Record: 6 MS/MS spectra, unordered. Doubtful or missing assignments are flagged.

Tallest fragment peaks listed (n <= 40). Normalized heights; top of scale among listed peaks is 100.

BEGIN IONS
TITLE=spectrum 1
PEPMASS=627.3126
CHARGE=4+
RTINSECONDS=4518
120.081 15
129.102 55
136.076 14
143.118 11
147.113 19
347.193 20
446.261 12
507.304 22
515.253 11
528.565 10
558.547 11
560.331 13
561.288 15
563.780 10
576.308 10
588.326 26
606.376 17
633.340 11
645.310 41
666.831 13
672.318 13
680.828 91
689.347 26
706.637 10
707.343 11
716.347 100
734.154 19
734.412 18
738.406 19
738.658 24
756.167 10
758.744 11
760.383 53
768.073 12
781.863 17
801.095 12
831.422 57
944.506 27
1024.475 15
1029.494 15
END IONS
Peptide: (cam)-VKADRDEASPYAAMLAAQDVAEK
Posterior probability: 0.55
Marked peaks: y1 = 147.113, y3 = 347.193, y4 = 446.261, y5 = 561.288, y6 = 689.347, y7 = 760.383, y8 = 831.422, y9 = 944.506, b9 = 1029.494, b9++ = 515.253, b10++ = 563.780, b11++ = 645.310, b12++ = 680.828, b13++ = 716.347, b14++ = 781.863, y6-NH3 = 672.318, b13-H2O++ = 707.343, a1 = 129.102, imm(Y) = 136.076

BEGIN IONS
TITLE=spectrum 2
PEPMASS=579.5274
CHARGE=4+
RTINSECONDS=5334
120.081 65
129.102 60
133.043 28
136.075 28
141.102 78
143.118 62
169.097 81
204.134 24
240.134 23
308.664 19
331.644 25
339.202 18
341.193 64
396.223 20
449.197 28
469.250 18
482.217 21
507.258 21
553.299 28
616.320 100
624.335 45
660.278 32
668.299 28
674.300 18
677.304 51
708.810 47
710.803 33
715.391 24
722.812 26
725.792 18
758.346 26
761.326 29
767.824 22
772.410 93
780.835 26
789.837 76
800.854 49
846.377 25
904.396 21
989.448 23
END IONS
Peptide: unknown

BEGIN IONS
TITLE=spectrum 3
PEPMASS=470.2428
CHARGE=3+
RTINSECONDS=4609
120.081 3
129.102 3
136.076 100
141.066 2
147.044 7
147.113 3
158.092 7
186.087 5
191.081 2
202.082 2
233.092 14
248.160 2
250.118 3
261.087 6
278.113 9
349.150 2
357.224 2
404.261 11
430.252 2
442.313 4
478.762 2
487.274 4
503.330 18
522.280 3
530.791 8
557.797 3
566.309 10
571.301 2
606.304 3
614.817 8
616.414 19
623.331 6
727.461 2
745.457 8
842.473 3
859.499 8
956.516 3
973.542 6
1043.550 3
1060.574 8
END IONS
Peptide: YNASNNELVRTK
Posterior probability: 0.99
Marked peaks: y1 = 147.113, y2 = 248.160, y3 = 404.261, y4 = 503.330, y5 = 616.414, y6 = 745.457, y7 = 859.499, y7++ = 430.252, y8 = 973.542, y8++ = 487.274, y9 = 1060.574, y9++ = 530.791, y10++ = 566.309, y11++ = 623.331, b2 = 278.113, b3 = 349.150, y1-H2O = 129.102, y7-NH3 = 842.473, y8-NH3 = 956.516, y8-NH3++ = 478.762, y9-NH3 = 1043.550, y9-NH3++ = 522.280, y10-NH3++ = 557.797, y11-NH3++ = 614.817, b2-NH3 = 261.087, a2 = 250.118, int(NA-CO) = 158.092, int(NA) = 186.087, int(SN) = 202.082, int(VRT) = 357.224, imm(Y) = 136.076

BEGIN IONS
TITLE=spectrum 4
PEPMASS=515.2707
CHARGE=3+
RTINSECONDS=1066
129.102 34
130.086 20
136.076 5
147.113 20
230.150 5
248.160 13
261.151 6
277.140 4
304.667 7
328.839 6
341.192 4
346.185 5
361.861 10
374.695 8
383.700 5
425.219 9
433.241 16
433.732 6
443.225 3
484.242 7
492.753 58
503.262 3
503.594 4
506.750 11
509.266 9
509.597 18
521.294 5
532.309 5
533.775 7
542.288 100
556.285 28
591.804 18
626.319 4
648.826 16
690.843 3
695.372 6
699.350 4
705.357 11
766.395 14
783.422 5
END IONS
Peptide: none found

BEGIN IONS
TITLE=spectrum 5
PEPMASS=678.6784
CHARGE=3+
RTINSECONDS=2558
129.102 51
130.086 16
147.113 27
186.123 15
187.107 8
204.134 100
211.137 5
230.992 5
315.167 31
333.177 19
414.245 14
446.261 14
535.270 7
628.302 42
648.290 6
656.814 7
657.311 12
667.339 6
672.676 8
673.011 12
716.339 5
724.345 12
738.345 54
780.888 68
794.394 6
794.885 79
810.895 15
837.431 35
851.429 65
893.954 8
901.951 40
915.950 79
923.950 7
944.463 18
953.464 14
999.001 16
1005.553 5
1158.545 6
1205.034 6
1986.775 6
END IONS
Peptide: VASRPGQC(cam)GRADGYILEGK
Posterior probability: 0.99
Marked peaks: y1 = 147.113, y2 = 204.134, y3 = 333.177, y4 = 446.261, y15++ = 810.895, b4 = 414.245, b10++ = 535.270, b12++ = 628.302, b13++ = 656.814, b14++ = 738.345, b15++ = 794.885, b16++ = 851.429, b17++ = 915.950, b18++ = 944.463, y1-H2O = 129.102, y1-NH3 = 130.086, y2-H2O = 186.123, y2-NH3 = 187.107, y3-H2O = 315.167, y17-NH3++ = 923.950, p-H2O+++ = 672.676, p-H2O+++ isotope = 673.011

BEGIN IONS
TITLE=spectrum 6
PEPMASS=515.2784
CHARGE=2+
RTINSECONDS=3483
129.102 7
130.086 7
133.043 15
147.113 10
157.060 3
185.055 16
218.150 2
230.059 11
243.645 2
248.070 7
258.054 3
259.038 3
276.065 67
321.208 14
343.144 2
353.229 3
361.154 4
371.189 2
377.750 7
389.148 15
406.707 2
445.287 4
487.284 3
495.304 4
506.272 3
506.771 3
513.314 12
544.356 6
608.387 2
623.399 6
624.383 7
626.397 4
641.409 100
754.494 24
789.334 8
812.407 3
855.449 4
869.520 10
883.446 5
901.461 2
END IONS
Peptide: C(cam)DLPVRAAK
Posterior probability: 0.99
Protein: Coatomer subunit beta' (LOC113504086, A0A7E5WNS7); Protein positions: 56-64; Taxon: Trichoplusia ni
Marked peaks: y1 = 147.113, y2 = 218.150, y4 = 445.287, y5 = 544.356, y6 = 641.409, y6++ = 321.208, y7 = 754.494, y7++ = 377.750, y8 = 869.520, b2 = 276.065, b3 = 389.148, b6++ = 371.189, b7 = 812.407, b7++ = 406.707, b8 = 883.446, y1-H2O = 129.102, y1-NH3 = 130.086, y6-NH3 = 624.383, b2-H2O = 258.054, a1 = 133.043, a2 = 248.070, a3 = 361.154, a8 = 855.449, p-H2O++ = 506.272, p-NH3++ = 506.771, int(PVR) = 353.229, int(PVRAA) = 495.304

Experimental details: Sample organism: Trichoplusia ni. Conditions of this sample: strain: High Five cells; material: purified recombinant human UBR4/KCMF1/CALM1 complex with copurified insect proteins; extract: HisTrap affinity and size-exclusion purification. Enzymatic digestion was performed using trypsin. Acquisition: HCD on Orbitrap Exploris 480.